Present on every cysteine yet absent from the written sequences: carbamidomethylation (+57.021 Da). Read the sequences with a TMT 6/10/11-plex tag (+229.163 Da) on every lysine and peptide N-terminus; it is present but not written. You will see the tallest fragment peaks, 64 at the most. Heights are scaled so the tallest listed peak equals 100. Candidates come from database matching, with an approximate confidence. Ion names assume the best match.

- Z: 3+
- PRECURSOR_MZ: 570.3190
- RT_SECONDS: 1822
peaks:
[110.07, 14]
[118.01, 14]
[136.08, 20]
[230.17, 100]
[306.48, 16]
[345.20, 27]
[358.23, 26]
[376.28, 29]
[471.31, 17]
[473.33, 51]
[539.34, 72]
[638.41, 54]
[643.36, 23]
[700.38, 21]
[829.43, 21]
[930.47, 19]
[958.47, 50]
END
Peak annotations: 376.28 (y1), 539.34 (y2), 638.41 (y3), 358.23 (b1), 471.31 (b2), 643.36 (b4), 700.38 (b5), 829.43 (b6), 958.47 (b7), 930.47 (a7), 136.08 (Y immonium), 230.17 (intact tag)
Ranked matches: {"QIGDGEEIVYK": "99%"}
Mods: only the fixed ones | Molecular formula: C71[13C]8H127N15[15N]2O24 | Calculated mass: 1707.9449 Da | Share of listed intensity explained: 79% | Backbone bonds with an ion: 9 of 10 | Protein: Lamin-B2 (lmnb2, B3DFN3) | Precursor neutral mass: 1707.935 Da

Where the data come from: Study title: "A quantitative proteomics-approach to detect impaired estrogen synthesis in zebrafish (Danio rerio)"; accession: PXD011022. The sample analysed here came from Danio rerio. Recorded for this sample: material: testis; time: 21 days exposure. Cleaved with trypsin. Source instrument: Q Exactive.